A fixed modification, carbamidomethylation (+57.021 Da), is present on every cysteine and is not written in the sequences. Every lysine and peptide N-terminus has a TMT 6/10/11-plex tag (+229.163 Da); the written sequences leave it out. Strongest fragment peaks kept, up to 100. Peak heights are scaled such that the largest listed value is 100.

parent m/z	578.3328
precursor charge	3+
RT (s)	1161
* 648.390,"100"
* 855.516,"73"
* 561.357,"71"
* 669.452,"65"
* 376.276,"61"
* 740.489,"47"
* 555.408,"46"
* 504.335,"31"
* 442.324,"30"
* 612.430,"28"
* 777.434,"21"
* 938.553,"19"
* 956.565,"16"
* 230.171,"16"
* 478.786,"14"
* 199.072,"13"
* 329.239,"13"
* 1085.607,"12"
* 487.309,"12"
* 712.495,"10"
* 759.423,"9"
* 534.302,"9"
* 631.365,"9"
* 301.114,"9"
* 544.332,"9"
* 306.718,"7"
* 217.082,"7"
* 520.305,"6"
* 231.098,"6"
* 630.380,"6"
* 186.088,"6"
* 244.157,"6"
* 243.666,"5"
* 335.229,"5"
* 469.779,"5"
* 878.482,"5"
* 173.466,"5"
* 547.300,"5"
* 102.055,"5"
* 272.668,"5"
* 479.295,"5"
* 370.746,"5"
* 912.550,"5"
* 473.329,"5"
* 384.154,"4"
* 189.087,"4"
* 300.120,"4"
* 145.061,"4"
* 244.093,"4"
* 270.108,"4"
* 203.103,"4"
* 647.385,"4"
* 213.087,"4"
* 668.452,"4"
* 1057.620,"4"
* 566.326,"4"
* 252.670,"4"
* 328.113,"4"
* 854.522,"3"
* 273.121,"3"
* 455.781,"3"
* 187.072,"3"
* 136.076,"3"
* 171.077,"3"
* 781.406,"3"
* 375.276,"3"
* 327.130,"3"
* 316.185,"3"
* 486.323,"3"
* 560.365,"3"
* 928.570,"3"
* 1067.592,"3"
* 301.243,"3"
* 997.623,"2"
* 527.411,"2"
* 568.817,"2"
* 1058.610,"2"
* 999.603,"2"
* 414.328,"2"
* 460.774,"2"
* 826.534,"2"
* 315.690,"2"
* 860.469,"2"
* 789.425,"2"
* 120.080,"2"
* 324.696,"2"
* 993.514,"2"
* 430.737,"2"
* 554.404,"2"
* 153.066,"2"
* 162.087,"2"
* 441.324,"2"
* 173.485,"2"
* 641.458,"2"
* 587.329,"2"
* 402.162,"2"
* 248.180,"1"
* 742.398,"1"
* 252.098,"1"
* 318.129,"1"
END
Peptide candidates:
  VLIGGADTESGQK | 0.99
Modifications: only the fixed ones | Monoisotopic mass: 1731.9773 Da | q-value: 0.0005 | Observed mass: 1731.977 Da
Fragment annotation: {"E immonium": 102.055, "internal SG": 145.061, "internal GQ": 186.088, "internal AD": 187.072, "internal DT-CO": 189.087, "internal DT-H2O": 199.072, "internal TE-CO": 203.103, "internal TE-H2O": 213.087, "internal DT": 217.082, "cleaved tag": 230.171, "internal TE": 231.098, "internal GAD": 244.093, "y2-NH3++": 244.157, "y2++": 252.670, "y3-NH3++": 272.668, "internal SGQ": 273.121, "internal TES-H2O": 300.120, "internal GGAD": 301.114, "a1": 301.243, "y4-H2O++": 315.690, "y4-NH3++": 316.185, "internal TES": 318.129, "y4++": 324.696, "b1": 329.239, "y1": 376.276, "internal ESGQ": 402.162, "a2": 414.328, "y6-H2O++": 430.737, "b2": 442.324, "y2-H2O": 486.323, "y2-NH3": 487.309, "y2": 504.335, "a3": 527.411, "y3-NH3": 544.332, "b3": 555.408, "y3": 561.357, "b4": 612.430, "y4-H2O": 630.380, "y4-NH3": 631.365, "a5": 641.458, "y4": 648.390, "b5": 669.452, "a6": 712.495, "b6": 740.489, "y5-H2O": 759.423, "y5": 777.434, "b7": 855.516, "y6-H2O": 860.469, "y6": 878.482, "a8": 928.570, "b8-H2O": 938.553, "b8": 956.565, "y7": 993.514, "b9-H2O": 1067.592, "b9": 1085.607}

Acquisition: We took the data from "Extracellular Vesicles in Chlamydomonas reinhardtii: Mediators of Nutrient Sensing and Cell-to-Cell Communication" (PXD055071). The origin of the sample is Chlamydomonas reinhardtii. Conditions of this sample: material: extracellular vesicles from culture medium. Digestion was done with trypsin. Acquisition: HCD on Orbitrap Fusion.